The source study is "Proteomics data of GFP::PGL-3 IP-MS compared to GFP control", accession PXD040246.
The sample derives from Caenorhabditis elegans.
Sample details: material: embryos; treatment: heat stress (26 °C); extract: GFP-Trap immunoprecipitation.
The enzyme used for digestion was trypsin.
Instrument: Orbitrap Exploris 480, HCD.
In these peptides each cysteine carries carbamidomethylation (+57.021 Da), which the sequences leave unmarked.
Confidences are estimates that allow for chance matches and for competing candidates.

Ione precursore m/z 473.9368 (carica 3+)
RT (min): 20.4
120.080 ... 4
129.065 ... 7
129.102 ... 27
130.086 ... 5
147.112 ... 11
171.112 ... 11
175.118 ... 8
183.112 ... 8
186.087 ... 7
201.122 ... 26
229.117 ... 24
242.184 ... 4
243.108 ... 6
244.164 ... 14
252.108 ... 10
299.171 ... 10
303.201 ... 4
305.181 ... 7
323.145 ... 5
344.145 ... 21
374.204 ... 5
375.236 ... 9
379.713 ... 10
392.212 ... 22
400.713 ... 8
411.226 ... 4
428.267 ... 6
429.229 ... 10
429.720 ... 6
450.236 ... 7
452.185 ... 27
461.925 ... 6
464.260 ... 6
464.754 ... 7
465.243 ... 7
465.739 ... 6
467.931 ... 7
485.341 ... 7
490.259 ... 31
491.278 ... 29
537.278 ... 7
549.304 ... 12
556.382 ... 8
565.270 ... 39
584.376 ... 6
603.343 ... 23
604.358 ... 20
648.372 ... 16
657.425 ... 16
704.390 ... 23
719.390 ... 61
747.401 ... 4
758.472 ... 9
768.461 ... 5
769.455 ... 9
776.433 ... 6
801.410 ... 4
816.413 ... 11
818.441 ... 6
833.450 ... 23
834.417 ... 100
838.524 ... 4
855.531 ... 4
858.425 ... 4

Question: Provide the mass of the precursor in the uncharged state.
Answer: 1418.789 Da, found by subtracting 1.00728 from the m/z and multiplying the difference by 3.

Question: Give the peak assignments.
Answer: 147.112 y1 | 244.164 y2 | 485.341 y4 | 556.382 y5 | 657.425 y6 | 758.472 y7 | 855.531 y8 | 428.267 y8²⁺ | 252.108 b2 | 323.145 b3 | 452.185 b4 | 565.270 b5 | 129.102 y1-H2O | 130.086 y1-NH3 | 537.278 a5 | 467.931 parent-H2O³⁺

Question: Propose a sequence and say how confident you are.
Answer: HNAELPTTALKPK
ID confidence: 99%
Next best: nothing close